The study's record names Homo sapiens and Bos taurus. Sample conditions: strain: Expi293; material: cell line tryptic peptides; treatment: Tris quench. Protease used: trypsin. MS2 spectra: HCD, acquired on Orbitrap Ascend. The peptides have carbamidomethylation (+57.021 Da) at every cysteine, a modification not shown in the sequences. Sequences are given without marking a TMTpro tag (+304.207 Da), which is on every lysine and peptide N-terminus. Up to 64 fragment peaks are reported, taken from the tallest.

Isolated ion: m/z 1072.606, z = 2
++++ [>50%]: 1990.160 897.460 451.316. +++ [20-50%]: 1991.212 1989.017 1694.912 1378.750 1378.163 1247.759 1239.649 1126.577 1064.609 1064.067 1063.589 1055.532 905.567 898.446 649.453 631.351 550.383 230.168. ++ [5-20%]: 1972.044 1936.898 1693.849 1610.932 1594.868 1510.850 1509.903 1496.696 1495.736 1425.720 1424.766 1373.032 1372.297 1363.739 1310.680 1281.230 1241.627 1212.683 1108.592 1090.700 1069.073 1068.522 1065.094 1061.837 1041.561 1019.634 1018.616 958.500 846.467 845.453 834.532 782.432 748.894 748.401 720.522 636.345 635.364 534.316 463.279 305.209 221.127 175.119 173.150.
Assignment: GTATFDGTAIANAVVK (99%)
Chemical formula: C83[13C]14H160N20[15N]4O29; Calculated mass: 2143.2134 Da; Explained intensity: 36%; Backbone bonds with an ion: 12 of 15; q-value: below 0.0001; Residues the ladder does not order: G1-T2, G7-T8, N12-A13
Ions assigned: 451.316 y1+, 550.383 y2+, 649.453 y3+, 834.532 y5+, 905.567 y6+, 1247.759 y10+, 463.279 b2+, 534.316 b3+, 635.364 b4+, 782.432 b5+, 897.460 b6+, 1055.532 b8+, 1126.577 b9+, 1239.649 b10+, 1310.680 b11+, 1063.589 precursor-H2O++